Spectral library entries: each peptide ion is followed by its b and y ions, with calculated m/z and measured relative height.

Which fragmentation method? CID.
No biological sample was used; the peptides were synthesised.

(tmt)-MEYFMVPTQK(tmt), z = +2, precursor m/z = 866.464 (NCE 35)
- "361.21","0.05" [b1]
- "376.28","0.14" [y1]
- "490.25","0.16" [b2]
- "504.33","0.02" [y2]
- "605.38","0.07" [y3]
- "621.84","0.01" [y8²⁺]
- "653.32","0.20" [b3]
- "686.36","0.02" [y9²⁺]
- "702.43","1.00" [y4]
- "800.39","0.21" [b4]
- "801.50","0.31" [y5]
- "931.43","0.49" [b5]
- "932.54","0.28" [y6]
- "1030.49","0.69" [b6]
- "1079.61","0.13" [y7]
- "1127.55","0.02" [b7]
- "1242.68","0.12" [y8]
- "1356.65","0.10" [b9]
- "1371.72","0.06" [y9]

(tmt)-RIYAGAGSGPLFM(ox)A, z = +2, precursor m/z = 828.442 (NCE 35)
- "384.16","0.05" [y3]
- "386.27","0.07" [b1]
- "499.36","0.05" [b2]
- "503.29","0.02" [b8²⁺]
- "531.80","0.09" [b9²⁺]
- "580.32","0.15" [b10²⁺]
- "594.30","0.10" [y5]
- "636.87","0.54" [b11²⁺]
- "651.32","0.08" [y6]
- "662.42","0.11" [b3]
- "710.40","1.00" [b12²⁺]
- "733.46","0.16" [b4]
- "738.35","0.06" [y7]
- "783.92","0.70" [b13²⁺]
- "790.48","0.06" [b5]
- "795.37","0.08" [y8]
- "861.51","0.19" [b6]
- "866.41","0.01" [y9]
- "918.54","0.10" [b7]
- "923.43","0.04" [y10]
- "994.47","0.03" [y11]
- "1005.57","0.14" [b8]
- "1062.59","0.22" [b9]
- "1157.53","0.02" [y12]
- "1159.64","0.01" [b10]
- "1270.61","0.02" [y13]
- "1272.73","0.24" [b11]
- "1419.79","0.11" [b12]

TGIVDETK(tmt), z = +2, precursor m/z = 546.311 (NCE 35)
- "272.16","0.34" [b3]
- "371.23","0.20" [b4]
- "376.28","0.47" [y1]
- "410.73","0.10" [y5²⁺]
- "467.28","0.10" [y6²⁺]
- "477.32","0.66" [y2]
- "486.26","0.20" [b5]
- "606.37","0.39" [y3]
- "615.30","0.18" [b6]
- "716.35","0.14" [b7]
- "721.39","1.00" [y4]
- "820.46","0.56" [y5]